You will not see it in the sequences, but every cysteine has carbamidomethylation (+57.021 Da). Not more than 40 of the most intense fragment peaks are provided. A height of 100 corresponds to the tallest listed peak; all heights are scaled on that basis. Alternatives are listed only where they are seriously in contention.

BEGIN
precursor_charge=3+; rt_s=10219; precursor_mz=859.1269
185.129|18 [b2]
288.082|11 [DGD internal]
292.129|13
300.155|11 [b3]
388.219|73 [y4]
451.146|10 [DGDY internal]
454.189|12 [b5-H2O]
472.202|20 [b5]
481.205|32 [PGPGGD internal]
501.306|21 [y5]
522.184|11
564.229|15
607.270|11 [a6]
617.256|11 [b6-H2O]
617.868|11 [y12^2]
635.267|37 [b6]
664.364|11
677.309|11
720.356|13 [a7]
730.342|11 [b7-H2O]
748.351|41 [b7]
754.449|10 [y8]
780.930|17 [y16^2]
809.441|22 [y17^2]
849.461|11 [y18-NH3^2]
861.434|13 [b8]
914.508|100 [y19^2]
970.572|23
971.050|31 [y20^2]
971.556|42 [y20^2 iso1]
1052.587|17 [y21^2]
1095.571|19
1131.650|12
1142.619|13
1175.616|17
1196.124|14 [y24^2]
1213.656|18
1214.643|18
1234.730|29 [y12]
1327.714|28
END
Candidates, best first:
1) ALDGDYILPGPGGDPIRNPGVLPSGK (confidence 0.90)
PTMs: none
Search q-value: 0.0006
Order not shown by the fragments: A1-L2, G4-D5, P11-D14, P15-N18, P19-V21, P23-K26

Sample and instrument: Recorded for this sample: organism: Synechococcus; treatment: cyanophage infection. Cleavage enzyme: trypsin. Fragmentation was carried out by HCD, with Q Exactive as the instrument.